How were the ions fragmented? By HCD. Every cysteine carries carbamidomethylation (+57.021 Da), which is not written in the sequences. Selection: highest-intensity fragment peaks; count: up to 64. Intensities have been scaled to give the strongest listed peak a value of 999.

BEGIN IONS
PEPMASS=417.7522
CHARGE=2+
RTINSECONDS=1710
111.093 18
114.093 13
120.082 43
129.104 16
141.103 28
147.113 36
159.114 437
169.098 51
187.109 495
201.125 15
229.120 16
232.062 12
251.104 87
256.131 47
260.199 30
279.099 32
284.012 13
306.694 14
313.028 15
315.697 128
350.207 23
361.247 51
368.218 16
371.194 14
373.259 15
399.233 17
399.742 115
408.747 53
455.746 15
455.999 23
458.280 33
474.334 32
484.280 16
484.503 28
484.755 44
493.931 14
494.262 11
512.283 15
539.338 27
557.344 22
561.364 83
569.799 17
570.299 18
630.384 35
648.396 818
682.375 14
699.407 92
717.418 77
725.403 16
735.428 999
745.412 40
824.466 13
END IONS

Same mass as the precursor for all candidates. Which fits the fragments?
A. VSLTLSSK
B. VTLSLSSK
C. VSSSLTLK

Best fit: C
Matched b and y ion counts: 5 for A, 4 for B and 9 for C.

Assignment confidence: confident
Interpreted peaks: {"147.11": "y1", "260.20": "y2", "361.25": "y3", "474.33": "y4", "561.36": "y5", "648.40": "y6", "735.43": "y7", "368.22": "y7 2+", "187.11": "b2", "129.10": "y1-H2O", "630.38": "y6-H2O", "315.70": "y6-H2O 2+", "717.42": "y7-H2O", "169.10": "b2-H2O", "256.13": "b3-H2O", "159.11": "a2", "408.75": "precursor-H2O 2+", "201.13": "int(SL)"}